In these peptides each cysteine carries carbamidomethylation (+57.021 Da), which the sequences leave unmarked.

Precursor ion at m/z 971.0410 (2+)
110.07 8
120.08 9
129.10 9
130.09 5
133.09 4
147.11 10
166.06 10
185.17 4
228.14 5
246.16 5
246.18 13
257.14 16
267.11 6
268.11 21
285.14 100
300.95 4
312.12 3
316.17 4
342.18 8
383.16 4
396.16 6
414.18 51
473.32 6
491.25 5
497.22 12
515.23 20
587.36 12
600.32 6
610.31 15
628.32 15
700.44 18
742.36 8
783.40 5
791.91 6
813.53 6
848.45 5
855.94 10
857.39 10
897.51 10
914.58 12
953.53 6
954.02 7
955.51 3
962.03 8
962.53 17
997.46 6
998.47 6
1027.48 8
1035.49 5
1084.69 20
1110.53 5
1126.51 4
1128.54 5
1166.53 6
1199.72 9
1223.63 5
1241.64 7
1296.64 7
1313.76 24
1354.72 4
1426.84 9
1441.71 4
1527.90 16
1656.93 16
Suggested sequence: FHETINDGLTILNNIVK
Confidence: 65%
Competing matches: FHETINDGLTILNNLVK (confidence 30%)
Precursor neutral mass: 1940.067 Da
Annotation (top candidate):
110.07 immonium H
120.08 immonium F
129.10 y1-H2O
130.09 y1-NH3
147.11 y1
228.14 int. IN
246.18 y2
257.14 a2
267.11 int. HE
285.14 b2
342.18 int. LNN
414.18 b3
473.32 y4
497.22 b4-H2O
515.23 b4
587.36 y5
600.32 a5
610.31 b5-H2O
628.32 b5
700.44 y6
742.36 b6
783.40 b14-NH3(2+)
791.91 b14(2+)
813.53 y7
848.45 b15(2+)
857.39 b7
897.51 y16(2+)
914.58 y8
962.03 precursor-H2O(2+)
962.53 precursor-NH3(2+)
1084.69 y10
1110.53 b10-H2O
1128.54 b10
1199.72 y11
1223.63 b11-H2O
1241.64 b11
1313.76 y12
1354.72 b12
1426.84 y13
1527.90 y14
1656.93 y15

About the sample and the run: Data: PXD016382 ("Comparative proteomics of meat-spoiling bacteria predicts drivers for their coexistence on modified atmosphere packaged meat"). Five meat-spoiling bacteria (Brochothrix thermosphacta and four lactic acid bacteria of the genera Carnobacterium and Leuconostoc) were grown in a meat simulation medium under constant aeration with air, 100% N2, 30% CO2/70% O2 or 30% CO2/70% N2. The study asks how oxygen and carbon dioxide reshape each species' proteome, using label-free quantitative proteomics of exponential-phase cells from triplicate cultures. Proteolysis: trypsin. Acquisition: HCD on Q Exactive HF-X.